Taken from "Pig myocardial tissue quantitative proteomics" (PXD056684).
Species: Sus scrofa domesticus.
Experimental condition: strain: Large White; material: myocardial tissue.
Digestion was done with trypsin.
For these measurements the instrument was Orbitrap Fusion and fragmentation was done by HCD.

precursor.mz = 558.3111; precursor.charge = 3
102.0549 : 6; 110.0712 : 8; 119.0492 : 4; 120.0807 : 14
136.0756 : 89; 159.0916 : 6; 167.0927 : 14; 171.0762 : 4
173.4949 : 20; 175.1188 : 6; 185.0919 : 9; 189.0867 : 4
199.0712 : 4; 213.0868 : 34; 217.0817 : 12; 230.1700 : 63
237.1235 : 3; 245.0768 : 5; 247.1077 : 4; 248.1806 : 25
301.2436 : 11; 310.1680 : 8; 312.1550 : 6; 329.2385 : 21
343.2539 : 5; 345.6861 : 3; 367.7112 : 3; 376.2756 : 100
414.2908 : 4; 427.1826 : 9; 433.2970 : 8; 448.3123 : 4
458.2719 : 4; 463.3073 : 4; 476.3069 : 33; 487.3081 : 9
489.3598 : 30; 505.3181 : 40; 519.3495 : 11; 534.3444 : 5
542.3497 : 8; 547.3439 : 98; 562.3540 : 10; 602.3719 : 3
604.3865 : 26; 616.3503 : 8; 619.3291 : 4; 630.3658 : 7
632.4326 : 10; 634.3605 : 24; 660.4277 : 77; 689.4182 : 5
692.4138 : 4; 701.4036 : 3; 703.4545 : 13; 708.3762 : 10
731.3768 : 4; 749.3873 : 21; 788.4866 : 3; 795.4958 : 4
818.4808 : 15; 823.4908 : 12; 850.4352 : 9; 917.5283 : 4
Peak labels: 376.2756 [y1], 505.3181 [y2], 634.3605 [y3], 749.3873 [y4], 850.4352 [y5], 329.2385 [b1], 476.3069 [b2], 547.3439 [b3], 660.4277 [b4], 823.4908 [b5], 487.3081 [y2-H2O], 616.3503 [y3-H2O], 731.3768 [y4-H2O], 301.2436 [a1], 448.3123 [a2], 519.3495 [a3], 632.4326 [a4], 795.4958 [a5], 189.0867 [internal TD-CO], 199.0712 [internal TD-H2O], 217.0817 [internal TD], 245.0768 [internal DE], 102.0549 [Imm-E], 120.0807 [Imm-F], 136.0756 [Imm-Y], 230.1700 [whole tag]
Top candidate: (tmt)-VFALYTDEEK(tmt), confident, 99%
PTMs: a TMT 6/10/11-plex tag on the N-terminus and a TMT 6/10/11-plex tag on K10 | Bond coverage: 9 of 9 | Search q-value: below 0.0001 | Precursor neutral mass: 1671.911 Da | Order not shown by the fragments: none